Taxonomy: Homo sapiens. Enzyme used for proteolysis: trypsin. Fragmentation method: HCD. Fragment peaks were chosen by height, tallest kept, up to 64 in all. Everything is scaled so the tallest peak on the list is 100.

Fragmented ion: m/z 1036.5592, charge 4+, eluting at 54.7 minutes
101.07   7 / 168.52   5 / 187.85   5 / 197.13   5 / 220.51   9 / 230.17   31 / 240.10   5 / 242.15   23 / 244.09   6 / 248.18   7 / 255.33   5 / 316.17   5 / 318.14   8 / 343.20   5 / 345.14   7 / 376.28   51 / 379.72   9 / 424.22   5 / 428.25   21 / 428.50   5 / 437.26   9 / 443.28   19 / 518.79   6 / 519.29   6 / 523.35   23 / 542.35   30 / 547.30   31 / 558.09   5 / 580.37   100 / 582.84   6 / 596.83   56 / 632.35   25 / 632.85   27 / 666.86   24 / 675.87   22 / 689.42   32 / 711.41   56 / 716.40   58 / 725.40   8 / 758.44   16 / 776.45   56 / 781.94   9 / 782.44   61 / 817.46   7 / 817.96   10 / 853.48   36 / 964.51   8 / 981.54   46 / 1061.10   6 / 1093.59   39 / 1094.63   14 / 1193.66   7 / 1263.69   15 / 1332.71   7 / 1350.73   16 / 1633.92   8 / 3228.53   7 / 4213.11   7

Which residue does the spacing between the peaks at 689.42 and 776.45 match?
Gap of 87.03 observed, consistent with residue mass 87.03 for serine (S).

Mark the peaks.
376.28,y1
523.35,y2
580.37,y3
711.41,y4
782.44,y5
853.48,y6
981.54,y7
1094.63,y8
443.28,b2
542.35,b3
689.42,b4
776.45,b5
1093.59,b8
1263.69,b10
1350.73,b11
1633.92,b14
964.51,y7-NH3
758.44,b5-H2O
1332.71,b11-H2O
242.15,LQ internal
244.09,GGE internal
316.17,LAM internal
318.14,PYG internal
343.20,QLT internal
345.14,TGGE internal
101.07,Imm-Q
230.17,whole tag

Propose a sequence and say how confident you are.
[TMT6plex]-NVVFSPYGVASVLAMLQLTTGGETQQQIQAAMGFK[TMT6plex] (prob. 0.99)

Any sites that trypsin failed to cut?
Missed sites: 0.